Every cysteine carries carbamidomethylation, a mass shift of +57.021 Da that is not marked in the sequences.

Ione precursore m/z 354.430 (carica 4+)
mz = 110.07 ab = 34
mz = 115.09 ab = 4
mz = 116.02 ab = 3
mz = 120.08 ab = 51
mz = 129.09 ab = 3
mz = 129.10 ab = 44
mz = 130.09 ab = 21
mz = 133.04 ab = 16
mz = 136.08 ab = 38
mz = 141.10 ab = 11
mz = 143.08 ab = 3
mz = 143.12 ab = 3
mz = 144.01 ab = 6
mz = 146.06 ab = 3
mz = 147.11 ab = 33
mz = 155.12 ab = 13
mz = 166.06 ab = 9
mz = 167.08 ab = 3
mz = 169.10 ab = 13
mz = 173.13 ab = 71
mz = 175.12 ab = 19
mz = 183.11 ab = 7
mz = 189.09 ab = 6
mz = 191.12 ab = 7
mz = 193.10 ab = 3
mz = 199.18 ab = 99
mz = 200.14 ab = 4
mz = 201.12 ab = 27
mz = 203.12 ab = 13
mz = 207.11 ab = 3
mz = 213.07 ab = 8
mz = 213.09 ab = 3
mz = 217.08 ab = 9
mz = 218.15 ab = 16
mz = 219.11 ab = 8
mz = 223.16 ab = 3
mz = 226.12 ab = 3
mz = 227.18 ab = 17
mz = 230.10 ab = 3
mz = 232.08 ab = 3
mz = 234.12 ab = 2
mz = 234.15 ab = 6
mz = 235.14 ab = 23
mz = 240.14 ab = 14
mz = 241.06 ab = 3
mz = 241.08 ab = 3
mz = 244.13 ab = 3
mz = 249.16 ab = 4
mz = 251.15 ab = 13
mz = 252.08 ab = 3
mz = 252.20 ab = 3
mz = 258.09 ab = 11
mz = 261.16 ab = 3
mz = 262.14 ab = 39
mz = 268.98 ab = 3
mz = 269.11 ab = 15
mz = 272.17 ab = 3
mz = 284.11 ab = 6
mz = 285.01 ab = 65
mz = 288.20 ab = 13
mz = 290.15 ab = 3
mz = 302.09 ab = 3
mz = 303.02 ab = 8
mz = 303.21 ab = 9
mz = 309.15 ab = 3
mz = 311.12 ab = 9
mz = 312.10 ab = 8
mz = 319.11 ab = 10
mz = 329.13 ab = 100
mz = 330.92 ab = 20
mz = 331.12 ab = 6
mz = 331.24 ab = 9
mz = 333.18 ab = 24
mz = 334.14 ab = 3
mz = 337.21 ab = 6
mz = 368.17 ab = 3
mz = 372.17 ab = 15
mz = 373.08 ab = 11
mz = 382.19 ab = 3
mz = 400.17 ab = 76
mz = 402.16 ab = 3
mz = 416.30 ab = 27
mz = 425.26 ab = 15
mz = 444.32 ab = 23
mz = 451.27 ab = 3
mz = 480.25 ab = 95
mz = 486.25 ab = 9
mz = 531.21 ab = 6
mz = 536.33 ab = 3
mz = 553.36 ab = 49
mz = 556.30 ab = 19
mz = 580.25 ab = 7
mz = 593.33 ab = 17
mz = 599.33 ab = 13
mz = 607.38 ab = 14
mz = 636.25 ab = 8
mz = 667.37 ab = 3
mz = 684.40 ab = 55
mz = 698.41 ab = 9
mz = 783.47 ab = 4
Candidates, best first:
1) CPAAMTVMHLRK: 0.90
PTMs: only the fixed ones; Molecular formula: C59H103N19O15S3; Explained intensity: 34%
Assignments: 110.07 (H immonium); 129.10 (y1-18); 130.09 (y1-17); 133.04 (a1); 147.11 (y1); 200.14 (y3-17^2+); 230.10 (a2); 240.14 (internal PAA); 258.09 (b2); 303.21 (y2); 311.12 (b3-18); 329.13 (b3); 368.17 (internal VMH); 372.17 (a4); 382.19 (internal MHL); 400.17 (b4); 416.30 (y3); 531.21 (b5); 536.33 (y4-17); 553.36 (y4); 667.37 (y5-17); 684.40 (y5); 783.47 (y6)

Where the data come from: Species sampled: Homo sapiens. Sample details: strain: HEK293T; material: cells; method: Q Exactive, data-dependent MS/MS. Protease used: trypsin. Fragmentation | HCD.